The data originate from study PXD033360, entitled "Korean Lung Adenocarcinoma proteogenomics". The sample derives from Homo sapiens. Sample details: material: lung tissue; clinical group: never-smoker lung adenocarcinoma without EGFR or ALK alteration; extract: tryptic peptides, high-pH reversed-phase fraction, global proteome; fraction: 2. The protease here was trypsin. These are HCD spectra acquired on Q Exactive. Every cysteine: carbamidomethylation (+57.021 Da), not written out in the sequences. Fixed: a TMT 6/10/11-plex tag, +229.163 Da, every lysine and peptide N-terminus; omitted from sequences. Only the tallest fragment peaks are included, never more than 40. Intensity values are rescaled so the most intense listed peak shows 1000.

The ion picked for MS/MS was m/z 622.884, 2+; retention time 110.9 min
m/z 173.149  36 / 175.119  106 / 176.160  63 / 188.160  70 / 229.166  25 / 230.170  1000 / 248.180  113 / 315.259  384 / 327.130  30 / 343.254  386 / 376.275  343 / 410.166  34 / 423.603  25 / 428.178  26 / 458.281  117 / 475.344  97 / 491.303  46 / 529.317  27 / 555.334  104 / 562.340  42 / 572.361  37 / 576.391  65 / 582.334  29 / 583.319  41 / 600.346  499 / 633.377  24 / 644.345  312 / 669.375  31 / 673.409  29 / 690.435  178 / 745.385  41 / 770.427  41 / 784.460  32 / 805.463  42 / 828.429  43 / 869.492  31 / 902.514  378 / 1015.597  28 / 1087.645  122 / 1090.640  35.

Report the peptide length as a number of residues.
7 amino acid residues.

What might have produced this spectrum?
{"LPDNTVK": "99%"}

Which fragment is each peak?
230.170 = whole tag; 315.259 = a1; 327.130 = int(PDN); 343.254 = b1; 376.275 = y1; 428.178 = int(PDNT); 475.344 = y2; 555.334 = b3; 576.391 = y3; 669.375 = b4; 673.409 = y4-17; 690.435 = y4; 770.427 = b5; 805.463 = y5; 869.492 = b6; 902.514 = y6